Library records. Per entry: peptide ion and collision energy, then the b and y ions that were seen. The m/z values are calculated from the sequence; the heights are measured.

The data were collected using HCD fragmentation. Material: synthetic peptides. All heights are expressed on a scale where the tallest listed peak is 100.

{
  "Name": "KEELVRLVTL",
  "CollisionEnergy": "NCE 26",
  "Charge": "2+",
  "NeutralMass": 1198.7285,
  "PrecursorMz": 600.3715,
  "mz": [132.102,233.150,258.145,387.187,434.766,484.300,500.271,534.824,599.340,601.403,700.472,813.556,868.525,942.598,967.594,1071.641],
  "rel": [18.05,37.84,10.19,7.34,5.69,61.62,7.93,50.63,6.62,17.65,29.30,28.91,6.67,80.96,33.33,100.00],
  "ann": ["y1+","y2+","b2+","b3+","b7++","b8++","b4+","b9++","b5+","y5+","y6+","y7+","b7+","y8+","b8+","y9+"]
}

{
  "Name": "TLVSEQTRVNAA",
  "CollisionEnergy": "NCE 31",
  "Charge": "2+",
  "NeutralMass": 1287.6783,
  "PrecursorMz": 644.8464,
  "mz": [161.092,215.139,275.135,314.207,401.239,530.305,631.352,759.411,888.453,915.489,975.485,1014.558,1074.554,1128.601],
  "rel": [2.83,70.21,1.22,6.81,2.46,5.98,14.00,22.06,19.87,8.29,100.00,5.11,58.94,2.42],
  "ann": ["y2+","b2+","y3+","b3+","b4+","y5+","y6+","y7+","y8+","b8+","y9+","b9+","y10+","b10+"]
}

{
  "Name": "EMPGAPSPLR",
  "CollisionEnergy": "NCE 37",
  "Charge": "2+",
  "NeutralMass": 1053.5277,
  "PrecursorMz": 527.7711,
  "mz": [175.119,261.090,285.174,288.203,320.692,385.256,397.730,472.288,569.341,640.378,697.399,794.452],
  "rel": [41.58,3.78,9.55,0.44,2.42,9.14,21.95,9.42,100.00,19.06,60.69,51.37],
  "ann": ["y1+","b2+","y5++","y2+","y6++","y3+","y8++","y4+","y5+","y6+","y7+","y8+"]
}

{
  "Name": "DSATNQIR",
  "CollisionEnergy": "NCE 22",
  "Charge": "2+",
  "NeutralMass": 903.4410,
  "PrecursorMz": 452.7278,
  "mz": [175.119,203.066,288.203,351.698,530.305,631.352,702.389],
  "rel": [37.16,35.13,13.64,52.15,57.32,100.00,87.11],
  "ann": ["y1+","b2+","y2+","y6++","y4+","y5+","y6+"]
}

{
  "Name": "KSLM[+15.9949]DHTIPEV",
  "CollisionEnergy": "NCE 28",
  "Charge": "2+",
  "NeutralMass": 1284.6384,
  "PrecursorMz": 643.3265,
  "mz": [118.086,216.134,247.129,344.182,364.673,415.197,457.266,471.739,476.254,520.266,584.787,591.281,695.372,728.340,829.387,942.471,1157.551,1168.567],
  "rel": [1.13,0.35,3.17,100.00,0.61,4.41,2.43,4.56,0.29,3.54,9.81,1.42,0.38,2.65,4.93,52.78,1.45,0.62],
  "ann": ["y1+","b2+","y2+","y3+","b6++","b7++","y4+","b8++","b4+","b9++","b10++","b5+","y6+","b6+","b7+","b8+","y10+","b10+"]
}

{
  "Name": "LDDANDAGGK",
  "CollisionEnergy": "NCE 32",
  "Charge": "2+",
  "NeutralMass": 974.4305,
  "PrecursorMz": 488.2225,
  "mz": [147.113,204.134,229.118,261.156,332.193,344.145,447.220,561.263,632.300,747.327,862.354],
  "rel": [35.40,20.91,35.55,12.90,35.67,27.25,12.56,30.10,31.96,95.56,100.00],
  "ann": ["y1+","y2+","b2+","y3+","y4+","b3+","y5+","y6+","y7+","y8+","y9+"]
}

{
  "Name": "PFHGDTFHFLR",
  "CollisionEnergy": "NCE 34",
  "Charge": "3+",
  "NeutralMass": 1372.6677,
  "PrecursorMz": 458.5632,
  "mz": [175.119,191.597,218.139,245.128,277.622,286.669,288.203,328.145,360.203,382.187,410.727,435.271,439.209,468.240,470.209,496.751,554.236,565.281,572.330,638.815,655.283,719.399,802.352,820.446,935.473,992.495,1129.554],
  "rel": [41.04,0.65,13.65,14.14,5.52,64.99,25.90,2.36,10.88,11.79,17.03,95.31,1.38,4.63,3.20,38.62,7.32,100.00,54.49,8.62,6.13,10.98,5.05,17.22,10.09,46.58,0.66],
  "ann": ["y1+","b3++","y3++","b2+","b5++","y4++","y2+","b6++","y5++","b3+","y6++","y3+","b4+","y7++","b8++","y8++","b5+","y9++","y4+","y10++","b6+","y5+","b7+","y6+","y7+","y8+","y9+"]
}

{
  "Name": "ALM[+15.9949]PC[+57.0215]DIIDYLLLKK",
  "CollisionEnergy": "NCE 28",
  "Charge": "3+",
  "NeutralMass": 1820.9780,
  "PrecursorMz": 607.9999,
  "mz": [147.113,185.128,275.208,307.734,332.164,388.292,389.265,446.779,501.376,503.321,559.863,589.247,614.460,617.376,697.392,704.274,745.918,777.523,817.358,819.436,875.978,892.550,930.442,1005.634,1045.469,1118.718,1208.533,1233.745,1393.776],
  "rel": [2.36,14.73,3.12,0.26,8.15,2.24,2.11,1.56,3.37,1.71,0.73,0.29,2.38,0.45,4.68,2.68,100.00,5.80,3.72,30.32,0.44,8.80,0.24,4.45,0.59,1.15,0.23,2.92,1.00],
  "ann": ["y1+","b2+","y2+","y5++","b3+","y3+","y6++","y7++","y4+","y8++","y9++","b5+","y5+","y10++","y11++","b6+","y12++","y6+","b7+","y13++","y14++","y7+","b8+","y8+","b9+","y9+","b10+","y10+","y11+"]
}

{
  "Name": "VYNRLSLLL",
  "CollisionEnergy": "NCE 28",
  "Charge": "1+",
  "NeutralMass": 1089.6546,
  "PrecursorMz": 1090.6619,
  "mz": [263.139,533.283,646.367,714.487,733.399,828.530,846.483,959.567],
  "rel": [3.93,59.86,15.67,9.52,13.39,10.06,18.96,100.00],
  "ann": ["b2+","b4+","b5+","y6+","b6+","y7+","b7+","b8+"]
}